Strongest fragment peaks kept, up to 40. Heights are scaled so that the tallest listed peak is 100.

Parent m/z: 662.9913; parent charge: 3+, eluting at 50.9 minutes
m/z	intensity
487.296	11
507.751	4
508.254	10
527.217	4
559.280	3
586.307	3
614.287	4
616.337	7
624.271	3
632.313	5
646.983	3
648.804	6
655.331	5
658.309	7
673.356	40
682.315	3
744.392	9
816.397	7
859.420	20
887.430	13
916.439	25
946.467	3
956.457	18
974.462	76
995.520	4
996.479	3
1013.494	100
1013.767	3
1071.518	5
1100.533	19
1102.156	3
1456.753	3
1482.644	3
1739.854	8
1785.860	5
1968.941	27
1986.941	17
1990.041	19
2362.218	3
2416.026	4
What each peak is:
y4 487.296
y5 616.337
b5 632.313
b13-H2O^2+ 648.804
y6 673.356
y7 744.392
b7 816.397
y8 859.420
b8 887.430
y9 916.439
a9 946.467
b9-H2O 956.457
b9 974.462
y10-NH3 996.479
y10 1013.494
b10 1071.518
y11 1100.533
b15-H2O 1482.644
y17 1739.854
p 1986.941
Match: GW[Trp->Kynurenin]LRDPSASPGDAGEQAIR [0.85]
Modifications: oxidation to kynurenine on W2
Theoretical neutral mass: 1985.9555 Da
Precursor error: -1.7 ppm
Share of listed intensity explained: 76%
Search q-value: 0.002
Source protein: Vinculin (VCL, P18206)
Protein positions: 282-300
Taxon: Homo sapiens
Precursor neutral mass: 1985.952 Da

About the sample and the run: Biological source: Homo sapiens. Recorded for this sample: material: esophageal biopsy. Protein digestion was performed with trypsin. The peptides were measured on timsTOF Pro 2.